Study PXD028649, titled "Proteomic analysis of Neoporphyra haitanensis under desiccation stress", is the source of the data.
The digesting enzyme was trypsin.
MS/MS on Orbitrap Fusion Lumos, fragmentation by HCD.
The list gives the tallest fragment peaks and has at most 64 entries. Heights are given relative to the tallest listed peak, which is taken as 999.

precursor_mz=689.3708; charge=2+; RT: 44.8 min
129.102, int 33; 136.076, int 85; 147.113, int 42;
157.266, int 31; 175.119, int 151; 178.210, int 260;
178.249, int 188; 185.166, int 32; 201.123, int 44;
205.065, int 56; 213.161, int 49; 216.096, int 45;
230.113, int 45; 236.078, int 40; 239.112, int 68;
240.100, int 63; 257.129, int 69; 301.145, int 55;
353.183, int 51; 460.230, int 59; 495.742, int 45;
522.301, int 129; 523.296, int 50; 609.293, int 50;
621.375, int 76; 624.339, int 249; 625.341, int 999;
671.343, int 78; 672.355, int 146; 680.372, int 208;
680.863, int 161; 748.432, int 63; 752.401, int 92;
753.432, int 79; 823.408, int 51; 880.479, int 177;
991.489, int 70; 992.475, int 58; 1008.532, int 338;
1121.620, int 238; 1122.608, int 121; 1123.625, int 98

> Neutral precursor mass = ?
1376.727 Da, obtained as 2 × (m/z − 1.00728).

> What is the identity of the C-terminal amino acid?
Arginine [R].

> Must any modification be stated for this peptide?
Modifications to report: none.

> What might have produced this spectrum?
{"QQIQQMVSFIR": "very high"}

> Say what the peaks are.
625.341,y10++
1008.532,y8+
1121.620,y9+
680.372,precursor-H2O++
880.479,y7+
680.863,precursor-NH3++
175.119,y1+
522.301,y4+
752.401,y6+
621.375,y5+
991.489,y8-NH3+
257.129,b2+
239.112,b2-H2O+
240.100,b2-NH3+
353.183,b3-NH3+
609.293,b5-NH3+

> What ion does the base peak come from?
Ion: y10++. m/z: 625.341. Corresponds to the last 10 residues (QIQQMVSFIR), charge 2+.